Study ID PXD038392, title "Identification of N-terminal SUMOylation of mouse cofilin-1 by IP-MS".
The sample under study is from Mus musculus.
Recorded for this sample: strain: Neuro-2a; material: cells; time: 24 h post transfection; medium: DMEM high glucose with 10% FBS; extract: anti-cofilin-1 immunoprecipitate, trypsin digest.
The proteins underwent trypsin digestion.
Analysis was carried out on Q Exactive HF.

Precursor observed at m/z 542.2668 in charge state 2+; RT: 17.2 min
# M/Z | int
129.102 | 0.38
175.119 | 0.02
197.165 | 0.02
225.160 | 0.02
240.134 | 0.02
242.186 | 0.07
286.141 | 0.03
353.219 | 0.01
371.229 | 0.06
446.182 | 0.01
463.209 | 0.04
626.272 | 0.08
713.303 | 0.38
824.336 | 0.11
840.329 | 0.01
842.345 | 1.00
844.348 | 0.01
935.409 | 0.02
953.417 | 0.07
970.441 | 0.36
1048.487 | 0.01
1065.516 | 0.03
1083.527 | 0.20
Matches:
#1 LKESYC[Carbamidomethyl]QR, 0.99
Modifications: carbamidomethylation on C6
Molecular formula: C45H74N14O15S
Monoisotopic mass: 1082.5179 Da
Share of listed intensity explained: 82%
Backbone bonds with an ion: 6 of 7
Measured neutral mass: 1082.519 Da
Residues the ladder does not order: C6-Q7
Fragment annotation: 175.119 -> y1, 225.160 -> b2-NH3, 242.186 -> b2, 353.219 -> b3-H2O, 371.229 -> b3, 446.182 -> y3-NH3, 463.209 -> y3, 626.272 -> y4, 713.303 -> y5, 824.336 -> y6-H2O, 842.345 -> y6, 953.417 -> y7-NH3, 970.441 -> y7, 1083.527 -> p